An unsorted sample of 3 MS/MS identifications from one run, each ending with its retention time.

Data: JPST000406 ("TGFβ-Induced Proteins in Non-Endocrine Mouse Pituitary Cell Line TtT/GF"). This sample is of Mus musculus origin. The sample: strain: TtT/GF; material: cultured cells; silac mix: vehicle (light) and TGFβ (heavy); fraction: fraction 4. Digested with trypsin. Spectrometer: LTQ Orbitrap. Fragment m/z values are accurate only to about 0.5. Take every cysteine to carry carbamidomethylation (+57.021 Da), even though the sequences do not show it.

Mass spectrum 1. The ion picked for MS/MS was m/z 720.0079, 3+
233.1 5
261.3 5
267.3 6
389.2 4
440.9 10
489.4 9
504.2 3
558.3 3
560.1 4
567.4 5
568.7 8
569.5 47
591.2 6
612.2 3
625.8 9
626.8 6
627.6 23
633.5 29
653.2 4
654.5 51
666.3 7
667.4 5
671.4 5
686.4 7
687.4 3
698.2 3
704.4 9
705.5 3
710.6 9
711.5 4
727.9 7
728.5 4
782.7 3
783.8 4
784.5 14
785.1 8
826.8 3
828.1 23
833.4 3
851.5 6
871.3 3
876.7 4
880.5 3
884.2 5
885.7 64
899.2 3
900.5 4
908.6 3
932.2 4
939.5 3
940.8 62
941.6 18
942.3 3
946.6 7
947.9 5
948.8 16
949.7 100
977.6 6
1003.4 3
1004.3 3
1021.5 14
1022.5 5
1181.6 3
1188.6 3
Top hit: FIQDSIFGLCPHMTEDNK(+6.02), 99%
Labelled peaks: 267.3 y2 +NK(+6.02), 612.2 y5 +TED, 440.9 y7 2+ +HM, 977.6 y8 +P, 489.4 y8 2+, 569.5 y9 2+ +C, 625.8 y10 2+ +L, 654.5 y11 2+ +G, 727.9 y12 2+ +F, 784.5 y13 2+ +I, 828.1 y14 2+ +S, 885.7 y15 2+ +D, 949.7 y16 2+ +Q, 633.5 y16 3+, 261.3 b2 +FI, 389.2 b3 +Q, 504.2 b4 +D, 704.4 b6 +SI, 851.5 b7 +F, 908.6 b8 +G, 1021.5 b9 +L, 1181.6 b10 +C, 946.6 b16 2+, 627.6 y16-H2O 3+, 686.4 b6-H2O, 833.4 b7-H2O, 233.1 a2, 705.5 b6 iso1, 1022.5 b9 iso1
RT (min): 63.7

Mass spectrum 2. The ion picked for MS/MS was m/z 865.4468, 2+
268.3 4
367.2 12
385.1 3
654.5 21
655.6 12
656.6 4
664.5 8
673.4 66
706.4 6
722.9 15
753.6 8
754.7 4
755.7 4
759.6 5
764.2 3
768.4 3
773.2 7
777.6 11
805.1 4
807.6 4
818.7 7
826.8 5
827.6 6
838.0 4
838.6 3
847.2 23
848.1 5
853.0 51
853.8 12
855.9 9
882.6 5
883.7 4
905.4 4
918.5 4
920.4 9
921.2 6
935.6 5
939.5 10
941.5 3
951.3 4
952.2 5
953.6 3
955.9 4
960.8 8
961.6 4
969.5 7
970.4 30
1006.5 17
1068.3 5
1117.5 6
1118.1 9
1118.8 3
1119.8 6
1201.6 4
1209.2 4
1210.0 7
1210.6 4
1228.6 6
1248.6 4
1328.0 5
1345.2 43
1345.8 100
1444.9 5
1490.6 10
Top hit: ALTVPELTQQM(+15.99)FDSK(+6.02), 99%
Labelled peaks: 777.6 y6, 905.4 y7 +Q, 1006.5 y8 +T, 1248.6 y10 +EL, 1345.8 y11 +P, 673.4 y11 2+, 1444.9 y12 +V, 722.9 y12 2+, 385.1 b4, 953.6 b9, 1228.6 b11 +QM(+15.99), 1490.6 b13 +FD, 268.3 b3-H2O, 367.2 b4-H2O, 706.4 b7-H2O, 807.6 b8-H2O, 935.6 b9-H2O, 1210.6 b11-H2O
RT (min): 78.6

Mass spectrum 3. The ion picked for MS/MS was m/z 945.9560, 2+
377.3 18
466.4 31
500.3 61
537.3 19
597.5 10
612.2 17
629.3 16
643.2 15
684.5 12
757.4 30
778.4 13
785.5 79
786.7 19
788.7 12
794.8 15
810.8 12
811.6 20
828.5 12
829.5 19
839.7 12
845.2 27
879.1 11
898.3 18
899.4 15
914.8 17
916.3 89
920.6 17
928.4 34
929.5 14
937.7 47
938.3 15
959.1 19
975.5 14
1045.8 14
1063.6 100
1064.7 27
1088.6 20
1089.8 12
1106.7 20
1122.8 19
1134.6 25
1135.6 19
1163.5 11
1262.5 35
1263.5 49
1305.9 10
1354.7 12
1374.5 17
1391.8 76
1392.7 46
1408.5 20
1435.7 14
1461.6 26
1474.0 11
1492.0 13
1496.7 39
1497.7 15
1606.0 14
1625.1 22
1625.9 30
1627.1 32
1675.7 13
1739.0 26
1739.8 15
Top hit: NATNVEQAFMTM(+15.99)AAEIK(+6.02), 99%
Labelled peaks: 466.4 y4, 537.3 y5 +A, 684.5 y6 +M(+15.99), 785.5 y7 +T, 916.3 y8 +M, 1063.6 y9 +F, 1134.6 y10 +A, 1262.5 y11 +Q, 1391.8 y12 +E, 500.3 b5, 629.3 b6 +E, 757.4 b7 +Q, 828.5 b8 +A, 975.5 b9 +F, 1106.7 b10 +M, 1354.7 b12 +TM(+15.99), 1496.7 b14 +AA, 1625.9 b15 +E, 1739.0 b16 +I, 377.3 y3-H2O, 612.2 b6-NH3, 1088.6 b10-H2O, 1408.5 b13-NH3, 1064.7 y9 iso1, 1089.8 b10-H2O iso1, 1135.6 y10 iso1, 1392.7 y12 iso1, 1497.7 b14 iso1
RT (min): 90.9